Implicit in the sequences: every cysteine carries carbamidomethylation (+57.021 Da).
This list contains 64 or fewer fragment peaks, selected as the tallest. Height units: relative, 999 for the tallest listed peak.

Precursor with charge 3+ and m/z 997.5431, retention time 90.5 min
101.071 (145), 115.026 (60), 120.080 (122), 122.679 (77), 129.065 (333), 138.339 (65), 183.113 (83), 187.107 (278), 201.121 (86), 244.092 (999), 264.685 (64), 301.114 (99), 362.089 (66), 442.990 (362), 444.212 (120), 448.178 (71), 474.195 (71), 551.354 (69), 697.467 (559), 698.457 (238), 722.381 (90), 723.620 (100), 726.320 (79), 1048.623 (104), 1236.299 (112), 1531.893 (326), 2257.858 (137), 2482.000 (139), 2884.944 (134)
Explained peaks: 697.467 is y7, 1531.893 is y15, 129.065 is b2 +GA, 244.092 is b3 +D, 444.212 is b5 +VT, 101.071 is a2, 183.113 is int VT-H2O, 187.107 is int VS, 201.121 is int VT, 301.114 is int GEN, 448.178 is int FGEN, 551.354 is int PVGAIL, 120.080 is imm F
Leading candidate: GADVTDGAFGENLLVSGIDLVHLPVGAILK
Posterior probability: 60%
Close rivals: another sequence or form 40%
Precursor neutral mass: 2989.607 Da

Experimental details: Sample conditions: material: cell pellet. Peptides were produced with trypsin as the protease. Data acquired on Q Exactive.